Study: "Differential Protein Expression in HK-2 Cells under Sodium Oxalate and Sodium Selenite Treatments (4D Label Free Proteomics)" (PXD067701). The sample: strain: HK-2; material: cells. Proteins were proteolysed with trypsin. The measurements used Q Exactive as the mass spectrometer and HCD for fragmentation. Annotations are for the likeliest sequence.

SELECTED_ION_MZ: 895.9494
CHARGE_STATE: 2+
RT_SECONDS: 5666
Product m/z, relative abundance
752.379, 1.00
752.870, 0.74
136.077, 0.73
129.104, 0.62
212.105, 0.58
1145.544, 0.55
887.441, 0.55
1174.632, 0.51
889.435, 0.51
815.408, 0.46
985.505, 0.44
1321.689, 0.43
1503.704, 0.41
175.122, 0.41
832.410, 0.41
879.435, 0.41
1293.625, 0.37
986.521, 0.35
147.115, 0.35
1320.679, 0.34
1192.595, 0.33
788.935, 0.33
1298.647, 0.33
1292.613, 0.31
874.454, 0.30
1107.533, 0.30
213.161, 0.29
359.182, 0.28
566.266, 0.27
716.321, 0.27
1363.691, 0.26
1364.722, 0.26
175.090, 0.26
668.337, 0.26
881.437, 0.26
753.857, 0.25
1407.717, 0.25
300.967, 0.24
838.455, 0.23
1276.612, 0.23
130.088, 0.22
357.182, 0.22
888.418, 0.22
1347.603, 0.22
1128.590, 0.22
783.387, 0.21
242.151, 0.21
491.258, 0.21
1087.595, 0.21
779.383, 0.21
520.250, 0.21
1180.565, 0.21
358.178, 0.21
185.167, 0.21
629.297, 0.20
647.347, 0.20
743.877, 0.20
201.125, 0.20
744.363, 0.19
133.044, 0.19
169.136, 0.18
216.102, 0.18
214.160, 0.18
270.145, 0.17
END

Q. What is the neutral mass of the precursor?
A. The value is 1789.884 Da, the product of (m/z − 1.00728) and 2.

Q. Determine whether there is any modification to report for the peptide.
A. Yes, it is modified: carbamidomethylation on C7.

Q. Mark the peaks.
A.
m/z 175.12: y_1
m/z 270.15: b_3-H2O
m/z 629.30: b_6-NH3
m/z 668.34: y_5
m/z 744.36: b_13++
m/z 815.41: y_6
m/z 985.51: y_8
m/z 1145.54: y_9
m/z 1292.61: y_10
m/z 1293.63: y_10 M+1
m/z 1503.70: y_12

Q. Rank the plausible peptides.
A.
- SSLPNFC[Carbamidomethyl]GIFNHLER (prob. 0.99)

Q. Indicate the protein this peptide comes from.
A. KH domain-containing RNA-binding protein QKI (QKI, Q96PU8), residues 29 to 43.

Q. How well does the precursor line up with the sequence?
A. The expected m/z is 895.9358, making the error +15.2 ppm.